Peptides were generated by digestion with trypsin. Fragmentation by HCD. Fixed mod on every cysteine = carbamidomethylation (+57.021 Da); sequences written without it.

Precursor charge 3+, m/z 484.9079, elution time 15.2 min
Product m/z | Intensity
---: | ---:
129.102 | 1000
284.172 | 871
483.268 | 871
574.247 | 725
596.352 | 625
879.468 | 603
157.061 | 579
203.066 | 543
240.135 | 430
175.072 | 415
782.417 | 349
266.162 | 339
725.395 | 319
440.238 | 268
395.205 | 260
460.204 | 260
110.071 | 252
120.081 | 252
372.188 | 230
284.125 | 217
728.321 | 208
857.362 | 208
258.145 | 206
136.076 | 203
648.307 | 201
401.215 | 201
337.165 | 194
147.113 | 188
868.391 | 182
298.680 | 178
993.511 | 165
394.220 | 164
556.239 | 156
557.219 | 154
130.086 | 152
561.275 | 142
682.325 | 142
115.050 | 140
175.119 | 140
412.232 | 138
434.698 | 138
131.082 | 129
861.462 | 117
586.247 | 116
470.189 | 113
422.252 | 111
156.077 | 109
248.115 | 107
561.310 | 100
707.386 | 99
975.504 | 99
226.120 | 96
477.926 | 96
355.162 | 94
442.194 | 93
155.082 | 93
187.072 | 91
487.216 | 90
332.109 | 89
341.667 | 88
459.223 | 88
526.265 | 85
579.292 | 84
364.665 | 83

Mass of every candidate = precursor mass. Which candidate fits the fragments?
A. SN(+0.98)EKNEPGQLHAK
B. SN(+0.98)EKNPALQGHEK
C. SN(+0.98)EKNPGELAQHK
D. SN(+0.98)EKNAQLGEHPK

Answer: C, SN(+0.98)EKNPGELAQHK.

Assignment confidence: 0.99
Fragment assignments:
147.113 → y1
284.172 → y2
412.232 → y3
483.268 → y4
596.352 → y5
298.680 → y5++
725.395 → y6
782.417 → y7
879.468 → y8
440.238 → y8++
993.511 → y9
561.310 → y10++
203.066 → b2
332.109 → b3
460.204 → b4
574.247 → b5
728.321 → b7
364.665 → b7++
857.362 → b8
129.102 → y1-H2O
130.086 → y1-NH3
266.162 → y2-H2O
394.220 → y3-H2O
395.205 → y3-NH3
707.386 → y6-H2O
861.462 → y8-H2O
975.504 → y9-H2O
442.194 → b4-H2O
556.239 → b5-H2O
557.219 → b5-NH3
175.072 → a2
155.082 → int PG
187.072 → int GE
240.135 → int EK-H2O
258.145 → int EK
284.125 → int PGE
337.165 → int AQH
372.188 → int EKN
487.216 → int N(+0.98)EKN
110.071 → immonium H